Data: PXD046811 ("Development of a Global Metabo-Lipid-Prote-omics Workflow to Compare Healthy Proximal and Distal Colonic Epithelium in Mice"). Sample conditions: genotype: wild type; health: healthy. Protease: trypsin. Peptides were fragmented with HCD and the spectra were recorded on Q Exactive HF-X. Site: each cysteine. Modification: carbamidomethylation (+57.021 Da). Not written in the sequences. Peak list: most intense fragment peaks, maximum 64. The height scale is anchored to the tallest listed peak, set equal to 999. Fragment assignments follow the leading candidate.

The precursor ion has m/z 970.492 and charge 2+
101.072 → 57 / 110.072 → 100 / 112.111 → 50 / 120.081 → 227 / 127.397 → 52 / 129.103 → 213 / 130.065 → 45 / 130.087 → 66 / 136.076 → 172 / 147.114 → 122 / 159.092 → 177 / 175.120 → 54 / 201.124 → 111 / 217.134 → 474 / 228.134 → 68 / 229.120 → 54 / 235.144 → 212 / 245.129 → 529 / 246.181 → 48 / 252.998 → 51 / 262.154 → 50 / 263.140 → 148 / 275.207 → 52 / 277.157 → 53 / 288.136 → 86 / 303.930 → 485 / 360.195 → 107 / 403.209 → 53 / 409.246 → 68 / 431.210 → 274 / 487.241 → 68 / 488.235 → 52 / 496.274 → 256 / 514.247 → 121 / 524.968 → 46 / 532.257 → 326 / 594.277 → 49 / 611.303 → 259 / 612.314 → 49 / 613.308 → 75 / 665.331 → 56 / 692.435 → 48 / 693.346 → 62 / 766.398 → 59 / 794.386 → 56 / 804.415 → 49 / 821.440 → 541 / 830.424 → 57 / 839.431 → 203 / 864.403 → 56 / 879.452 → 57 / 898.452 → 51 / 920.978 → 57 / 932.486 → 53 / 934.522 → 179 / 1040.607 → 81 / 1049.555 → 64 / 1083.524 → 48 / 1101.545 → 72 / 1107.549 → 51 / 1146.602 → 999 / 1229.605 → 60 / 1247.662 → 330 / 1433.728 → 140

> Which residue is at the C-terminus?
Lysine, i.e. K.

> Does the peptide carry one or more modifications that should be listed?
Yes. Modification list: deamidation on N12.

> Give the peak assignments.
147.114 y1+ +K
246.181 y2+ +V
409.246 y3+ +Y
496.274 y4+ +S
611.303 y5+ +N(deam)
821.440 y7+ +PL
934.522 y8+ +I
1049.555 y9+ +D
1146.602 y10+ +P
1247.662 y11+ +T
1433.728 y12+ +W
839.431 y14++ +PF
920.978 y15++ +Y
263.140 b2+ +VY
360.195 b3+ +P
693.346 b5+ +FW
794.386 b6+ +T
129.103 y1-H2O+
130.087 y1-NH3+
594.277 y5-NH3+
804.415 y7-NH3+
830.424 y14-H2O++
245.129 b2-H2O+
1101.545 b9-H2O+
235.144 a2+
766.398 a6+
201.124 internal DI-CO
229.120 internal DI
288.136 internal WT
431.210 internal PFW
532.257 internal PFWT
120.081 F immonium
136.076 Y immonium
159.092 W immonium

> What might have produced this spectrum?
VYPFWTPDIPLN(deam)SYVK
Confidence in the match: high

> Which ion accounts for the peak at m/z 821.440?
For m/z 821.440, the assignment is y7+: the last 7 residues (PLNSYVK), charge 1+.

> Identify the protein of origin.
Tetratricopeptide repeat protein 38 (Ttc38, A3KMP2), residues 164 to 179.

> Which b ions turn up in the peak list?
b2, b3, b5 and b6.

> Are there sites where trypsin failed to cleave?
No, none.